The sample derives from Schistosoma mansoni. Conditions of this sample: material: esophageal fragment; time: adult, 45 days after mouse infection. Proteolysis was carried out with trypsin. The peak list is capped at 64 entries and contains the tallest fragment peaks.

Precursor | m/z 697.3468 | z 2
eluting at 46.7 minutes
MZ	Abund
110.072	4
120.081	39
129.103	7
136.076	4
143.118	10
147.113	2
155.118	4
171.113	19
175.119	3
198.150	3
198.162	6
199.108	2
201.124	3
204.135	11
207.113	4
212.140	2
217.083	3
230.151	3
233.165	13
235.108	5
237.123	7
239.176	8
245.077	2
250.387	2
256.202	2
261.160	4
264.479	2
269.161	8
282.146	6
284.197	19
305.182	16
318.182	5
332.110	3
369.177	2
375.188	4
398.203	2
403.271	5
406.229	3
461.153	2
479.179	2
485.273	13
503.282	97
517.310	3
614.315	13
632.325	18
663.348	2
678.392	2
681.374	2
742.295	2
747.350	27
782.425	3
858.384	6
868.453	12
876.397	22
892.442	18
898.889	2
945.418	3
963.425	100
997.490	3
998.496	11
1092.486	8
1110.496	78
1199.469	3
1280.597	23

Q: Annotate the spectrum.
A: {"y1+": 147.11, "y2+": 204.14, "y3+": 305.18, "y4+": 406.23, "y5+": 503.28, "y6+": 632.33, "y7+": 747.35, "y8+": 876.40, "y9+": 963.43, "y10+": 1110.50, "y12+": 1280.60, "b2+": 171.11, "b3+": 284.20, "y1-H2O+": 129.10, "y5-H2O+": 485.27, "y6-H2O+": 614.32, "y8-H2O+": 858.38, "y9-H2O+": 945.42, "y10-H2O+": 1092.49, "a2+": 143.12, "a3+": 256.20, "internal PT": 199.11, "internal FS-CO": 207.11, "internal SE": 217.08, "internal IF-CO": 233.17, "internal FS": 235.11, "internal ED": 245.08, "internal IF": 261.16, "internal GIF": 318.18, "internal SED": 332.11, "internal SEDE": 461.15, "internal FSED": 479.18, "Imm-F": 120.08}

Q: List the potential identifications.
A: IGIFSEDEPTTGK [99%]

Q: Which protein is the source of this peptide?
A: Calcium-transporting ATPase (A0A5K4EN06), residues 648 to 660; the same sequence is also encoded elsewhere (other genes: 2).

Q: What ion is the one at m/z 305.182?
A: m/z 305.182, ion y3+, the last 3 residues (TGK), charge 1+.

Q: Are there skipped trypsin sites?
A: No missed sites.

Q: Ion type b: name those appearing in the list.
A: b2 and b3.